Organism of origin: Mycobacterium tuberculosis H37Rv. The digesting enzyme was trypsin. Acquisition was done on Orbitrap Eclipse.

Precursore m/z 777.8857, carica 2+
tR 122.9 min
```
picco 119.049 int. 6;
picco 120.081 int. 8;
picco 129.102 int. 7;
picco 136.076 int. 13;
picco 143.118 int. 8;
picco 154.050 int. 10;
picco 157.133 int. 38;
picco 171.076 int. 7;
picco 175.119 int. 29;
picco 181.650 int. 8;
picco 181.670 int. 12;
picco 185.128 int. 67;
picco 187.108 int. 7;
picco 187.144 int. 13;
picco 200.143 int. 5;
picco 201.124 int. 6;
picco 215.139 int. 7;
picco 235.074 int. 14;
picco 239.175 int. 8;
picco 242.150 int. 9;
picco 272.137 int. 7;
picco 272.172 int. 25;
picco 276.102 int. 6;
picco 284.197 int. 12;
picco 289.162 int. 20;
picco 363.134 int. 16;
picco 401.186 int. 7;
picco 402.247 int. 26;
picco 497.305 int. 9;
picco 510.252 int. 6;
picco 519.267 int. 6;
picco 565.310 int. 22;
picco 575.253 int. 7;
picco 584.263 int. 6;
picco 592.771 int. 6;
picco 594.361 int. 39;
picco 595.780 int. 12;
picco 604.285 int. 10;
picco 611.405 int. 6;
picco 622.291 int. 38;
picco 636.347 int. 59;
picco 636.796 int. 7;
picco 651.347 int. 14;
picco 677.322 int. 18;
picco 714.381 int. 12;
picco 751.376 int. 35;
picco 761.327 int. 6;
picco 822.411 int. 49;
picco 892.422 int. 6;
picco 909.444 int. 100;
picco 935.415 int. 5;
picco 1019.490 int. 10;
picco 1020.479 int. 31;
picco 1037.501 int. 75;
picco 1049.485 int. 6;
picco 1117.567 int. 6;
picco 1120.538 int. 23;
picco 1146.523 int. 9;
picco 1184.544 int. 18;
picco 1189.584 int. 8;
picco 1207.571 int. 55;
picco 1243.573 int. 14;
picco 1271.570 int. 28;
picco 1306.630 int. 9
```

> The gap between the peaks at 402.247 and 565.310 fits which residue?
The difference is 163.063, which corresponds to tyrosine (Y), residue mass 163.063.

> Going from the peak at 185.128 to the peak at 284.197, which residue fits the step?
The gap comes to 99.069. The residue that fits is valine (V), residue mass 99.068.

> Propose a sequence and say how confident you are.
LAVSM[Oxidation]QSADAYLNR [99%]

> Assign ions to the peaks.
y8 = 909.444; y9 = 1037.501; b2 = 185.128; y5 = 636.347; y11-CH4SO = 1207.571; y7 = 822.411; a2 = 157.133; y6 = 751.376; y9-NH3 = 1020.479; y1 = 175.119; y11 = 1271.570; y3 = 402.247; y10-CH4SO = 1120.538; y4 = 565.310; y2 = 289.162; y10 = 1184.544; int(SM[Oxidation]Q) = 363.134; int(SM[Oxidation]) = 235.074; immonium Y = 136.076; b3 = 284.197; y9-H2O = 1019.490; int(VS) = 187.108; y2-NH3 = 272.137; int(M[Oxidation]Q) = 276.102; y10(2+) = 592.771; y8-NH3 = 892.422; y10-NH3(2+) = 584.263; y9-H2O(2+) = 510.252

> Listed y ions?
y1, y2, y3, y4, y5, y6, y7, y8, y9, y10 and y11.

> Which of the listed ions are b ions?
b2 and b3.

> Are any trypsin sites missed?
It has none.